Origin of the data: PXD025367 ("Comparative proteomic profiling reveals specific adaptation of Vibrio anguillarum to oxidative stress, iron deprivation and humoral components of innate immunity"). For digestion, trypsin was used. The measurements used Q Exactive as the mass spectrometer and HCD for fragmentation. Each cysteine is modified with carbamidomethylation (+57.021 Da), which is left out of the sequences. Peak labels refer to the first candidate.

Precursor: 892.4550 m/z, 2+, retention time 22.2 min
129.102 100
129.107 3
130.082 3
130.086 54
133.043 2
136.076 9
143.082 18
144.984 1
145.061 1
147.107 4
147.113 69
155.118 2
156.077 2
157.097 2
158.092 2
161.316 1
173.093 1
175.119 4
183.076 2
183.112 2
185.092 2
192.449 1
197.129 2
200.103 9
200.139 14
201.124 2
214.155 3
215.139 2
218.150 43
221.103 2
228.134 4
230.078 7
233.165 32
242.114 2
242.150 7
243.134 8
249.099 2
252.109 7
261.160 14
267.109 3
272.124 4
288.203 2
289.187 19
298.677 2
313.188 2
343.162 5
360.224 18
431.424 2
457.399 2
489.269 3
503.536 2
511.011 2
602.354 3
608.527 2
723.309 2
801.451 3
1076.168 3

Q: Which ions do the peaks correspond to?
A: [(147.113, "y1"), (218.150, "y2"), (289.187, "y3"), (360.224, "y4"), (489.269, "y5"), (602.354, "y6"), (801.451, "y8"), (261.160, "b2"), (129.102, "y1-18"), (130.086, "y1-17"), (200.139, "y2-18"), (201.124, "y2-17"), (233.165, "a2"), (143.082, "int. AA"), (200.103, "int. AQ"), (214.155, "int. QI-28"), (215.139, "int. IE-28"), (228.134, "int. LN"), (230.078, "int. ND"), (242.150, "int. QI"), (243.134, "int. IE"), (249.099, "int. EH-18"), (252.109, "int. HN"), (267.109, "int. EH"), (272.124, "int. EAA"), (313.188, "int. IAQ"), (343.162, "int. LND")]

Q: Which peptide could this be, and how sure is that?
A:
1. FLNDEHNIAQIEAAAK (prob. 0.99)

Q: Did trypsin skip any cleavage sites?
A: Count: 0.

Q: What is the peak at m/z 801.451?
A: The m/z 801.451 peak is y8, meaning the last 8 residues (AQIEAAAK), charge 1+.

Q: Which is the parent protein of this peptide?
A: Phosphoheptose isomerase (lpcA, A0A191W5M0), residues 20 to 35.

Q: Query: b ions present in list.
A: b2.